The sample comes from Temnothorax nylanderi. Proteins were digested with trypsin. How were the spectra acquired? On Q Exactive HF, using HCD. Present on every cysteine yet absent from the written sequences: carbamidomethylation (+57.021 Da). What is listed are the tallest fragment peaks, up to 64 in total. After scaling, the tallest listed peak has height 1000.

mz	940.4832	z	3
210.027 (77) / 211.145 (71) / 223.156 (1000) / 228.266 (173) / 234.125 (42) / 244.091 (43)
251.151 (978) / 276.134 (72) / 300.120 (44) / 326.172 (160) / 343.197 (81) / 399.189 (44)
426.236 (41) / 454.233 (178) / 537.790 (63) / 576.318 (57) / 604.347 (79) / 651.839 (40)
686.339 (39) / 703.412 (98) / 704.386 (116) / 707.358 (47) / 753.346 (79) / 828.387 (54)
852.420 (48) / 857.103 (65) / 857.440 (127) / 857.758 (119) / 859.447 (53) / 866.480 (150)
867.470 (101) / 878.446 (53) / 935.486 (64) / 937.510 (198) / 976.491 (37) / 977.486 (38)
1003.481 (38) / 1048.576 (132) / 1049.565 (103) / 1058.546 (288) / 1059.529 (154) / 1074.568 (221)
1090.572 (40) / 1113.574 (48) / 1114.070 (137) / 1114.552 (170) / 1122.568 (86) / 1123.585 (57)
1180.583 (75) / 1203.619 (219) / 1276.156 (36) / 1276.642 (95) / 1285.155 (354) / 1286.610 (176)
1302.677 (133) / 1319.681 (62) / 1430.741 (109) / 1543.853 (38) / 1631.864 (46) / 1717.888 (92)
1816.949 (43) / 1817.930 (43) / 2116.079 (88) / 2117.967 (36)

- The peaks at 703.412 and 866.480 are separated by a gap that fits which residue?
  The separation is 163.068, consistent with tyrosine (Y) at residue mass 163.063.

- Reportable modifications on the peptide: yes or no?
  No, nothing to report.

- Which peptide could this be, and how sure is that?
  HLPLDQPSDVSSLQVEHAYVNTLTR, probability 0.98

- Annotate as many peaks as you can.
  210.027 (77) ? / 211.145 (71) internal-LP / 223.156 (1000) a2 / 228.266 (173) ? / 234.125 (42) ? / 244.091 (43) internal-DQ
251.151 (978) b2 / 276.134 (72) ? / 300.120 (44) internal-PSD / 326.172 (160) internal-PLD / 343.197 (81) y6-H2O++ / 399.189 (44) internal-PSDV
426.236 (41) ? / 454.233 (178) internal-PLDQ / 537.790 (63) y9++ / 576.318 (57) b5 / 604.347 (79) y5 / 651.839 (40) y11++
686.339 (39) b13-H2O++ / 703.412 (98) y6 / 704.386 (116) b6 / 707.358 (47) y12-NH3++ / 753.346 (79) ? / 828.387 (54) ?
852.420 (48) ? / 857.103 (65) y23+++ / 857.440 (127) y23+++ M+1 / 857.758 (119) ? / 859.447 (53) y15++ / 866.480 (150) y7
867.470 (101) ? / 878.446 (53) ? / 935.486 (64) ? / 937.510 (198) y8 / 976.491 (37) ? / 977.486 (38) b18++
1003.481 (38) b9 / 1048.576 (132) ? / 1049.565 (103) ? / 1058.546 (288) y19++ / 1059.529 (154) ? / 1074.568 (221) y9
1090.572 (40) ? / 1113.574 (48) y20-H2O++ / 1114.070 (137) y20-NH3++ / 1114.552 (170) ? / 1122.568 (86) y20++ / 1123.585 (57) ?
1180.583 (75) ? / 1203.619 (219) y10 / 1276.156 (36) y23-H2O++ / 1276.642 (95) b12 / 1285.155 (354) y23++ / 1286.610 (176) ?
1302.677 (133) y11 / 1319.681 (62) ? / 1430.741 (109) y12 / 1543.853 (38) y13 / 1631.864 (46) ? / 1717.888 (92) y15
1816.949 (43) y16 / 1817.930 (43) ? / 2116.079 (88) y19 / 2117.967 (36) ?